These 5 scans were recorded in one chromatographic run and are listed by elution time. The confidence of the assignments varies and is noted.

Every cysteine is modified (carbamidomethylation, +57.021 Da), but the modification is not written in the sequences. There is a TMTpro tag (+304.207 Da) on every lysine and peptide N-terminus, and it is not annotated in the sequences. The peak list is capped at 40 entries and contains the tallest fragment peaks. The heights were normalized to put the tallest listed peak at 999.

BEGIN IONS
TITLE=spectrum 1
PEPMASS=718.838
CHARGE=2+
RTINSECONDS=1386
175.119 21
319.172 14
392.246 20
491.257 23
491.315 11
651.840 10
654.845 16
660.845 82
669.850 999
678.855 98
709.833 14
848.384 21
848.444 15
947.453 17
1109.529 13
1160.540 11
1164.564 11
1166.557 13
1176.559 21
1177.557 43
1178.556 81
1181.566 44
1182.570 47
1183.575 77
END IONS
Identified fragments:
- 669.850: precursor-H3PO4²⁺
- 491.257: y5
- 848.384: y10-H3PO4
- 175.119: y1
- 392.246: b1
- 947.453: y11-H3PO4
- 848.444: b7-H3PO4
- 709.833: precursor-H2O²⁺
- 319.172: y3
- 491.315: b2
Rank 1: SVS(ph)GSGSTAGSR, very low, 30%; or SVSGS(ph)GSTAGSR, very low, 25%; or SVSGSGS(ph)TAGSR, very low, 25%; or other, very low, 20%
Measured neutral mass: 1435.661 Da

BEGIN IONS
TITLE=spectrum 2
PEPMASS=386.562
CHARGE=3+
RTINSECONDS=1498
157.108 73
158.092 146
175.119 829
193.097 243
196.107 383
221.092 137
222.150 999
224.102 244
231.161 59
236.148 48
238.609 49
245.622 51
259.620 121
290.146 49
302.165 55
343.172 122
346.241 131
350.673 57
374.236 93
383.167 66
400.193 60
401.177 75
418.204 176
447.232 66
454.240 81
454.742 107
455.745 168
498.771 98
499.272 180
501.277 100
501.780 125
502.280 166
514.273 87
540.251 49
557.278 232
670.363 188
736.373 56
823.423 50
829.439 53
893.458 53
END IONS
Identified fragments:
- 175.119: y1
- 557.278: y4-NH3
- 670.363: y5-NH3
- 418.204: y3
- 158.092: y1-NH3
- 346.241: a1
- 374.236: b1
- 401.177: y3-NH3
- 157.108: y1-H2O
- 400.193: y3-H2O
- 290.146: y2
Rank 1: S(-h2o)PIRQDR, fairly high, 90%
Modified residues: dehydration on S1
Molecular formula: C43[13C]7H85N15[15N]2O14
Theoretical neutral mass: 1156.6637 Da
Intensity explained: 34%
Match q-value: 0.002
Measured neutral mass: 1156.664 Da

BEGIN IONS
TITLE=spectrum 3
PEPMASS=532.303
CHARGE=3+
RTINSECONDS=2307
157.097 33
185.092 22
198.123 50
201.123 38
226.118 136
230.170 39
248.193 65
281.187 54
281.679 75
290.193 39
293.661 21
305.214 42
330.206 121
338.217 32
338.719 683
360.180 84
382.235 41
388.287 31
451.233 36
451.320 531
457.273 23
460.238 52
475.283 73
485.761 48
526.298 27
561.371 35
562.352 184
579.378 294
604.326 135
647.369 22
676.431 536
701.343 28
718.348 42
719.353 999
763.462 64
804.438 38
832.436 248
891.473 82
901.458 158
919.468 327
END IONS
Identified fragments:
- 719.353: b4
- 338.719: y3²⁺
- 676.431: y3
- 451.320: y1
- 919.468: b6
- 579.378: y2
- 832.436: b5
- 562.352: y2-NH3
- 901.458: b6-H2O
- 226.118: internal-PQ
- 604.326: b3
- 330.206: y3-NH3²⁺
- 891.473: a6
- 281.679: y2-NH3²⁺
- 475.283: b2
- 763.462: y4
- 198.123: internal-PQ-CO
- 305.214: cleaved tag
- 382.235: y4²⁺
- 290.193: y2²⁺
- 201.123: internal-LS
- 804.438: a5
- 561.371: y2-H2O
- 157.097: internal-SP-CO
- 701.343: b4-H2O
- 526.298: precursor-H2O³⁺
- 457.273: b2-H2O
- 185.092: internal-SP
Rank 1: S(-h2o)TEDLSPQK, low, 60%; or ST(-h2o)EDLSPQK, very low, 25%
Measured neutral mass: 1593.887 Da

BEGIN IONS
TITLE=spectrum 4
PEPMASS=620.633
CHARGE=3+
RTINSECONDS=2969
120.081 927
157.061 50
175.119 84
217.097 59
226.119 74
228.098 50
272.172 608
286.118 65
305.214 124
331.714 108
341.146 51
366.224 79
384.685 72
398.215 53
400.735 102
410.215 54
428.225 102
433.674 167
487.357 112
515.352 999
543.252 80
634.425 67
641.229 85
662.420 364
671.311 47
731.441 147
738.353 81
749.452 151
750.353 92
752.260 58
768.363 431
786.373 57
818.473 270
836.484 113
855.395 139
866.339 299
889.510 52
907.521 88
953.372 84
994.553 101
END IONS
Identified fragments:
- 515.352: b2
- 120.081: F immonium
- 272.172: y2
- 768.363: y7-H3PO4
- 662.420: b3
- 866.339: y7
- 818.473: b5-H2O
- 433.674: y7²⁺
- 749.452: b4
- 731.441: b4-H2O
- 855.395: y8-H3PO4
- 305.214: cleaved tag
- 836.484: b5
- 487.357: a2
- 428.225: y4-H3PO4
- 994.553: b7
- 907.521: b6
- 641.229: y5
- 175.119: y1
- 953.372: y8
- 543.252: y5-H3PO4
- 226.119: internal-PQ
- 384.685: y7-H3PO4²⁺
- 634.425: a3
- 752.260: y6-NH3
- 889.510: b6-H2O
- 341.146: internal-PQD
- 671.311: y6-H3PO4
Rank 1: PLFSSASPQDSS(ph)PR, fairly high, 90%; or PLFSSASPQDS(ph)SPR, very low, 5%
Modified residues: phosphorylation on S12
Molecular formula: C71[13C]7H124N19[15N]2O29P
Theoretical neutral mass: 1858.8787 Da
Intensity explained: 87%
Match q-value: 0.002
Measured neutral mass: 1858.877 Da

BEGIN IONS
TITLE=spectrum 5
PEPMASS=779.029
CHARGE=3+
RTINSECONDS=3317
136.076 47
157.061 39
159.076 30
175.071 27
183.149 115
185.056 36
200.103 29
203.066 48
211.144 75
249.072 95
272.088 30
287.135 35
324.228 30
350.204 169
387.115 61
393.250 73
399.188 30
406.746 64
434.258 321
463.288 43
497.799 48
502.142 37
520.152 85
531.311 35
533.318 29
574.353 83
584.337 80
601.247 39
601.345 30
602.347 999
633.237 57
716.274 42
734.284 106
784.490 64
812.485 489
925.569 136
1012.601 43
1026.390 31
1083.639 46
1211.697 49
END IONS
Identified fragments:
- 602.347: b3
- 812.485: b5
- 434.258: b1
- 925.569: b6
- 183.149: internal-PL-CO
- 734.284: y7-H3PO4
- 249.072: y2
- 520.152: y5-H3PO4
- 574.353: a3
- 584.337: b3-H2O
- 211.144: internal-PL
- 784.490: a5
- 633.237: y6-H3PO4
- 1211.697: b9
- 203.066: internal-DS
- 136.076: Y immonium
- 1083.639: b8
- 1012.601: b7
- 185.056: internal-DS-H2O
- 287.135: internal-SAQ
- 531.311: b2
- 1026.390: y9-H3PO4
- 159.076: internal-SA
- 324.228: internal-PLL
- 200.103: internal-AQ
- 175.071: internal-DS-CO
Rank 1: EPAPLLSAQYETLS(ph)DSDD, low, 55%; or EPAPLLSAQYETLSDS(ph)DD, very low, 35%; or other, very low, 10%
Measured neutral mass: 2334.065 Da

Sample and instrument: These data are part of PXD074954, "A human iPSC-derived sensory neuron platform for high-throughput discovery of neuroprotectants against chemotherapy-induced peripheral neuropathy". Derived from Homo sapiens. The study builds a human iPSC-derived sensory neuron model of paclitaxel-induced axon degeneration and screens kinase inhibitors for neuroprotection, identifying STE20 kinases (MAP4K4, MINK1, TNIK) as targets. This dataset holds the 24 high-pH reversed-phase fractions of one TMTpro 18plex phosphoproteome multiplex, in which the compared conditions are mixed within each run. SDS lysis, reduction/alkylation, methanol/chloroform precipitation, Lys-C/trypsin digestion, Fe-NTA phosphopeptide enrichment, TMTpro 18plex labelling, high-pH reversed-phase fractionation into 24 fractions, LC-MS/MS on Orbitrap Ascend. The sample: run type: fraction series; extract: Fe-NTA phosphopeptide enrichment; fraction: 21. Proteolytic enzyme: trypsin. Fragment spectra were generated by HCD and measured on Orbitrap Ascend.